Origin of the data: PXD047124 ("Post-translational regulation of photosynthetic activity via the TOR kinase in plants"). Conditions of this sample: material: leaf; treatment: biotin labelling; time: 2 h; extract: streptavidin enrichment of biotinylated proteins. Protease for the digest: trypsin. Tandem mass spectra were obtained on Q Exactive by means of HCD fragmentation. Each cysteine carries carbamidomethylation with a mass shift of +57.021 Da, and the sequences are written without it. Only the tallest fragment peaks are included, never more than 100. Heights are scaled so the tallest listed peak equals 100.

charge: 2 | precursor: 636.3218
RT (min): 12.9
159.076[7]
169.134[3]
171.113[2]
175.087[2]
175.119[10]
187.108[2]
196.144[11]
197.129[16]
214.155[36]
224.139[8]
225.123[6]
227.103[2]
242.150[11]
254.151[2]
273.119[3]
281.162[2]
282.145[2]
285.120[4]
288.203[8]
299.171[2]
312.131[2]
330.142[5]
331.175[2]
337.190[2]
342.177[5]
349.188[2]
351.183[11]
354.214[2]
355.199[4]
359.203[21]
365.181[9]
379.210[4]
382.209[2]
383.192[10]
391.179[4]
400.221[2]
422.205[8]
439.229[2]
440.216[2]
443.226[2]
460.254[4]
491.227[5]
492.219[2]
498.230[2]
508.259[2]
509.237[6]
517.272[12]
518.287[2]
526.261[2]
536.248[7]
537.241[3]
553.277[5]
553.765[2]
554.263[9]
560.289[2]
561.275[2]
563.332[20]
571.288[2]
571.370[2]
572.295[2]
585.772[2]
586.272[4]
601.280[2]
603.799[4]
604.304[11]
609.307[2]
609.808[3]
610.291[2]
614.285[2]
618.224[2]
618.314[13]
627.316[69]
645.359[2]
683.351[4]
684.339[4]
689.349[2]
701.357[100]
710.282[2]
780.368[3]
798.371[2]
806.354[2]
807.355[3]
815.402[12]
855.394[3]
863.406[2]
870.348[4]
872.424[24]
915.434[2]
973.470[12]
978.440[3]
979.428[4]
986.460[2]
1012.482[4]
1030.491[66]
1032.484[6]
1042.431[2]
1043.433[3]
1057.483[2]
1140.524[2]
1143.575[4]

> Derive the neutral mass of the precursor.
Using (m/z − 1.00728) × 2, the mass is 1270.629 Da.

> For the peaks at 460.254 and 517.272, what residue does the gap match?
The gap amounts to 57.018; the matching residue is glycine (G) at residue mass 57.021.

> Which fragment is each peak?
175.119 (y1), 359.203 (y3), 460.254 (y4), 517.272 (y5), 604.304 (y6), 701.357 (y7), 351.183 (y7++), 815.402 (y8), 872.424 (y9), 973.470 (y10), 1030.491 (y11), 1143.575 (y12), 572.295 (y12++), 242.150 (b2), 299.171 (b3), 400.221 (b4), 571.288 (b6), 342.177 (y3-NH3), 443.226 (y4-NH3), 683.351 (y7-H2O), 798.371 (y8-NH3), 855.394 (y9-NH3), 1012.482 (y11-H2O), 224.139 (b2-H2O), 225.123 (b2-NH3), 281.162 (b3-H2O), 282.145 (b3-NH3), 382.209 (b4-H2O), 383.192 (b4-NH3), 439.229 (b5-H2O), 440.216 (b5-NH3), 553.277 (b6-H2O), 554.263 (b6-NH3), 214.155 (a2), 627.316 (precursor-H2O++), 159.076 (int GT), 171.113 (int LG), 273.119 (int TGN), 330.142 (int GTGN)

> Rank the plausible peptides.
QLGTGNPSGTPSR (confident, 99%)

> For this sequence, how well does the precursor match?
The theoretical m/z is 636.3206, which gives an error of +1.9 ppm.

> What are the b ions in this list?
b2, b3, b4 and b6.